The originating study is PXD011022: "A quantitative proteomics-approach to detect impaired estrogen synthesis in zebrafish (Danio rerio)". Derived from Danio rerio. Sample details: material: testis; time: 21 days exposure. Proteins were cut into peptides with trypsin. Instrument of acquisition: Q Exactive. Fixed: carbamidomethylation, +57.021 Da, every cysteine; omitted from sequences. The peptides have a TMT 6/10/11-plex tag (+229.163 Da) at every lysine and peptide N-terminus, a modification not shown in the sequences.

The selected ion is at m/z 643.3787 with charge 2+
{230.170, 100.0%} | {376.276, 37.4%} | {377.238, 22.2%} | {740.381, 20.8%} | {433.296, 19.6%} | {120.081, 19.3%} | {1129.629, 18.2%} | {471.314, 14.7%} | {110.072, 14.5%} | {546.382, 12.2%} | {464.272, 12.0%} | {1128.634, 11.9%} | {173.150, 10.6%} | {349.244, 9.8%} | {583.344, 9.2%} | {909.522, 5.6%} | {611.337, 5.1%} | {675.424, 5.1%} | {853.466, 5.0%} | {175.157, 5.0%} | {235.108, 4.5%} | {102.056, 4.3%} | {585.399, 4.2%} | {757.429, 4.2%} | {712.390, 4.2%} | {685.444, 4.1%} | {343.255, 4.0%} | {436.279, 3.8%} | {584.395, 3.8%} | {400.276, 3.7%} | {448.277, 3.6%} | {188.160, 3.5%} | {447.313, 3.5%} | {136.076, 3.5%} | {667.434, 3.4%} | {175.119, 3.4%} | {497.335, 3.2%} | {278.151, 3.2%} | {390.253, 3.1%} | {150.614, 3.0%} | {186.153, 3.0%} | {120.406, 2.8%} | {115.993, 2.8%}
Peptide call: FSFELGK
P(correct): 99%
Modified residues: only the fixed ones | Molecular formula: C56[13C]8H98N10[15N]2O15 | Mass error: -4.3 ppm | Intensity explained: 68% | Protein: peptidylprolyl isomerase (fkbp4, F8W2D1) | Protein positions: 72-78 | Species: Danio rerio | Order not fixed by the main ion series: none
Peak annotations: 102.056: Imm-E, 120.081: Imm-F, 230.170: cleaved tag, 235.108: int. SF, 349.244: a1, 376.276: y1, 377.238: b1, 433.296: y2, 436.279: a2, 464.272: b2, 546.382: y3, 583.344: a3, 611.337: b3, 675.424: y4, 712.390: a4, 740.381: b4, 853.466: b5, 909.522: y6